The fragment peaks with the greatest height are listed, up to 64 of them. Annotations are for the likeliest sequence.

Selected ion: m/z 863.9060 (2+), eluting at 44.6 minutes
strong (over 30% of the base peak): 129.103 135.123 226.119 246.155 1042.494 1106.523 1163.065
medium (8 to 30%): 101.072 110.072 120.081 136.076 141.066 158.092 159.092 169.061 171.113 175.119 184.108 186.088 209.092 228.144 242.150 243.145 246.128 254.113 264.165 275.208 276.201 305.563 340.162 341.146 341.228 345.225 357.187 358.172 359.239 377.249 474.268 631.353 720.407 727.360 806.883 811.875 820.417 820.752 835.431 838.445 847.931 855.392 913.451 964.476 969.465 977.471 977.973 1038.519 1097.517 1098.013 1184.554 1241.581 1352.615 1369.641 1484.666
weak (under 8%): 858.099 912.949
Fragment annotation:
mz,ion
101.072,imm Q
120.081,imm F
136.076,imm Y
158.092,y1-NH3+
175.119,y1+
226.119,b2-NH3+
243.145,b2+
340.162,b3-H2O+
341.146,b3-NH3+
345.225,y3+
358.172,b3+
474.268,y4+
720.407,y6+
806.883,y14++
835.431,y7+
855.392,prec-NH3++
964.476,y8+
1184.554,y10+
1241.581,y11+
1352.615,y12-NH3+
1369.641,y12+
1484.666,y13+
Call: NKDQGGYEDFVEGLR
P(correct): 99%
Close rivals: nothing close
Modified residues: none
Calculated mass: 1725.7958 Da
Explained intensity: 27%
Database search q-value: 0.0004
Source protein: Myosin light chain 1/3, skeletal muscle isoform (Myl1, P05977)
Residues: 117-131
Taxon: Mus musculus
Observed mass: 1725.797 Da
Stretches of unproven order: G6-Y7, F10-V11, G13-L14

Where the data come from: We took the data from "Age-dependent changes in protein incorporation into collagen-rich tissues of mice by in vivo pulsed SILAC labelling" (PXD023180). Species sampled: Mus musculus. Conditions of this sample: treatment: pulsed SILAC heavy lysine diet. The peptides come from proteins digested with trypsin. The method of fragmentation was HCD.